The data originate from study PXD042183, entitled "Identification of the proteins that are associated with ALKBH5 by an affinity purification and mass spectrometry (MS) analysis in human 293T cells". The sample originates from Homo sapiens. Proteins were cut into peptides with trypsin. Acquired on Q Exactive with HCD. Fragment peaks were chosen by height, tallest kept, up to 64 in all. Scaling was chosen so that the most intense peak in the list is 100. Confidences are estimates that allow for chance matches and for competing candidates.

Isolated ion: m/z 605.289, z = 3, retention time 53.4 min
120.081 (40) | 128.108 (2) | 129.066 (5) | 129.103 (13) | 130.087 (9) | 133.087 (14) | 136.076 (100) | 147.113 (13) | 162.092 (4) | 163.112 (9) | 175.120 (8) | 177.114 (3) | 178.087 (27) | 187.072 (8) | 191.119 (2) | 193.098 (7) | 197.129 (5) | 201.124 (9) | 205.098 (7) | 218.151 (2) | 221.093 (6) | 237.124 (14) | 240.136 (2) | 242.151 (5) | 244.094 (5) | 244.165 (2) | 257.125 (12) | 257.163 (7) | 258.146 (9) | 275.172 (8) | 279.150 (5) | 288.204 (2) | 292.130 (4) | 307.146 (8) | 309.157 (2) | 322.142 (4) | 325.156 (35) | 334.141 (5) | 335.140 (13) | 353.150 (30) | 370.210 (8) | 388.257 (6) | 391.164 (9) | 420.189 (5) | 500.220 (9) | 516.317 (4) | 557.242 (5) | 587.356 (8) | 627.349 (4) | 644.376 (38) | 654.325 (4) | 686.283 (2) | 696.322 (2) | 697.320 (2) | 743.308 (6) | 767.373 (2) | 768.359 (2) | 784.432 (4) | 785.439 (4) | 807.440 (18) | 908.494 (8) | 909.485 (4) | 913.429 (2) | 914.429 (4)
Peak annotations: 147.113 (y1 +K); 275.172 (y2 +Q); 388.257 (y3 +L); 516.317 (y4 +Q); 587.356 (y5 +A); 644.376 (y6 +G); 807.440 (y7 +Y); 908.494 (y8 +T); 353.150 (b2 +(ac)-YF); 500.220 (b3 +F); 557.242 (b4 +G); 686.283 (b5 +E); 743.308 (b6 +G); 129.103 (y1-H2O); 130.087 (y1-NH3); 257.163 (y2-H2O); 258.146 (y2-NH3); 627.349 (y6-NH3); 335.140 (b2-H2O); 178.087 (a1); 325.156 (a2); 129.066 (internal-GA); 187.072 (internal-GE); 193.098 (internal-GY-CO); 205.098 (internal-FG); 221.093 (internal-GY); 242.151 (internal-QL); 244.094 (internal-GEG); 257.125 (internal-GAQ); 292.130 (internal-YGA); 322.142 (internal-GYT); 334.141 (internal-FGE); 370.210 (internal-QLQ); 391.164 (internal-FGEG); 420.189 (internal-YGAQ); 120.081 (imm(F)); 136.076 (imm(Y))
Top candidate: (ac)-YFFGEGYTYGAQLQK - 0.85
Mods: acetylation on the N-terminus; Chemical formula: C87H116N18O25; Intensity explained: 80%; Bond coverage: 13 of 14; Protein: RNA demethylase ALKBH5 (ALKBH5, Q6P6C2); Residues: 133-147; Order not shown by the fragments: Y1-F2